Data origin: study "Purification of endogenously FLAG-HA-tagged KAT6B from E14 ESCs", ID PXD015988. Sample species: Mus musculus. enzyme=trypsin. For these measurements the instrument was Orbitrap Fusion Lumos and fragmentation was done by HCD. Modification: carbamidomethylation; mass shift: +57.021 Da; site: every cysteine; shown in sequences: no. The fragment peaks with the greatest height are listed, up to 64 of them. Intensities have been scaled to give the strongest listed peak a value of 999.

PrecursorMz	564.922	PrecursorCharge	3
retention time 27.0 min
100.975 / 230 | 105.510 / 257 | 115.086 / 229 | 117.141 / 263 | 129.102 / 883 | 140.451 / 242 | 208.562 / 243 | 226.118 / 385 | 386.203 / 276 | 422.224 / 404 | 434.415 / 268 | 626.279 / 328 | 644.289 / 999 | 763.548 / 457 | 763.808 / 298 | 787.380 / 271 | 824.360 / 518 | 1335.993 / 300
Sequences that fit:
1. KQEEEPQDDTASTSK (prob. 0.90)
Molecular formula: C67H109N19O32
Cleavages seen: 4 of 14
Source protein: Nucleolar RNA helicase 2 (Ddx21, Q9JIK5)
Residues whose order the peaks leave open: K1-E3, P6-Q7, D8-A11, S12-K15
What each peak is:
422.224  y4
824.360  y8
386.203  b3
644.289  b5
129.102  y1-H2O
626.279  b5-H2O